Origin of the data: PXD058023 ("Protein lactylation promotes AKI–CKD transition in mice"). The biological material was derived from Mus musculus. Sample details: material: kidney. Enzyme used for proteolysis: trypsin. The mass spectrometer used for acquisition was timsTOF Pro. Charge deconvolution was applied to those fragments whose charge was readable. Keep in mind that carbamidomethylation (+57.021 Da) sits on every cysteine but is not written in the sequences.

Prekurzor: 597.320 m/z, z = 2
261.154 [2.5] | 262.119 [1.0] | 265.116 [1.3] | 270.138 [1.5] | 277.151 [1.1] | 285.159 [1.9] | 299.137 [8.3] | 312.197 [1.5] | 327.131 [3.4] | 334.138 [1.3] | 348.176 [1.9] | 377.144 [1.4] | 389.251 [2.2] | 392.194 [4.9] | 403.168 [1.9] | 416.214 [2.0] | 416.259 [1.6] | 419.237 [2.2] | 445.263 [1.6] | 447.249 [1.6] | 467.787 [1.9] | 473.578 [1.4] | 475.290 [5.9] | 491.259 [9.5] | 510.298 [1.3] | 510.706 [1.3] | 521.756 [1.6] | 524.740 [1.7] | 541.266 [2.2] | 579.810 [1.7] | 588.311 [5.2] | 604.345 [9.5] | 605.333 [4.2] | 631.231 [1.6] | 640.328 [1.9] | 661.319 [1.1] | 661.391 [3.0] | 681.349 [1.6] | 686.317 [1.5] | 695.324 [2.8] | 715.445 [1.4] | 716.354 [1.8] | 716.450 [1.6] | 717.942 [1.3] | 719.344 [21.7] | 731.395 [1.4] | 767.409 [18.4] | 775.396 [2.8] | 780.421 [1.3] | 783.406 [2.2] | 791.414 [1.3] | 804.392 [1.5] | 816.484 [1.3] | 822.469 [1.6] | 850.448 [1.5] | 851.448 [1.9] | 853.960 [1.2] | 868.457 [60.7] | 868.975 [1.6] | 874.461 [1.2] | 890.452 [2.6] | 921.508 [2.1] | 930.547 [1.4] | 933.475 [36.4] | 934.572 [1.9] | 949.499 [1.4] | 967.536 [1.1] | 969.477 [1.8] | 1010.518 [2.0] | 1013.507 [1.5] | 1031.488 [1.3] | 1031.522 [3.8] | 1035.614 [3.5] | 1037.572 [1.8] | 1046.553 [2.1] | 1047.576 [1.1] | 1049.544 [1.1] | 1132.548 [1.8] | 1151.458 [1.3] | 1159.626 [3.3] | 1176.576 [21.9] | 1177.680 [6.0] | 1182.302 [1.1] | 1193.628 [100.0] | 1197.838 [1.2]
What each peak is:
ion	m/z
y3	419.237
y6	719.344
y7	933.475
y8	1046.553
b3	475.290
b6	775.396
precursor-H2O²⁺	588.311
precursor	1193.628
Call: FLK[hydroxyisobutyryl]DGQPFR (90%)
Modifications: hydroxyisobutyrylation on K3
Chemical formula: C56H84N14O15
Theoretical neutral mass: 1192.6241 Da
Matched intensity: 40%
Bonds covered: 4 of 8
Observed mass: 1192.625 Da